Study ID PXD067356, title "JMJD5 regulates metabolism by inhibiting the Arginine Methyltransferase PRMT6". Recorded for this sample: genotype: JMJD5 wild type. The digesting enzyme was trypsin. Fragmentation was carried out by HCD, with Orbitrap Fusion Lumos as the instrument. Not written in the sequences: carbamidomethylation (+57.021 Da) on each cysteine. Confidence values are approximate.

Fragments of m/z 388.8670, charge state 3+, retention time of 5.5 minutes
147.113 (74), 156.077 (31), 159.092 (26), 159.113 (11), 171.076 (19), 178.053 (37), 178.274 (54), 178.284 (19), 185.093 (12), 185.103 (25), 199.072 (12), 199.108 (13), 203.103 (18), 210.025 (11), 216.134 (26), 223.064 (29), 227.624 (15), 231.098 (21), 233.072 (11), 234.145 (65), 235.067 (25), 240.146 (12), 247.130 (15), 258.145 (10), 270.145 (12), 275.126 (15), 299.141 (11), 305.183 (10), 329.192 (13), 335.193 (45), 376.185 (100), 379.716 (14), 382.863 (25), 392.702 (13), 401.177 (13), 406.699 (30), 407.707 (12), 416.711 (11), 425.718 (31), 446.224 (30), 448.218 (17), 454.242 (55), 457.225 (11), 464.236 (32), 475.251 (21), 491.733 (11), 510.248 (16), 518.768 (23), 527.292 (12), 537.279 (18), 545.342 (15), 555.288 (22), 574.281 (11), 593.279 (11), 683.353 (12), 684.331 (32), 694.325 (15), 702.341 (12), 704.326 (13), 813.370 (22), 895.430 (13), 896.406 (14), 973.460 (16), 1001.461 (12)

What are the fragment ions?
147.113 = y1, 199.072 = b2-NH3, 203.103 = TE-CO internal, 216.134 = y2-H2O, 227.624 = b4-NH3(2+), 231.098 = TE internal, 234.145 = y2, 335.193 = y3, 382.863 = prec-H2O(3+), 406.699 = b7-H2O(2+), 416.711 = y7-H2O(2+), 425.718 = y7(2+), 446.224 = y4-H2O, 454.242 = b4-NH3, 457.225 = b8-H2O(2+), 464.236 = y4, 475.251 = y8(2+), 518.768 = y9(2+), 555.288 = b5-NH3, 593.279 = y5, 683.353 = b6-H2O, 684.331 = b6-NH3, 694.325 = y6, 813.370 = b7-NH3, 1001.461 = b9-NH3

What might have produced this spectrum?
QSVRTEETSK - high, 99%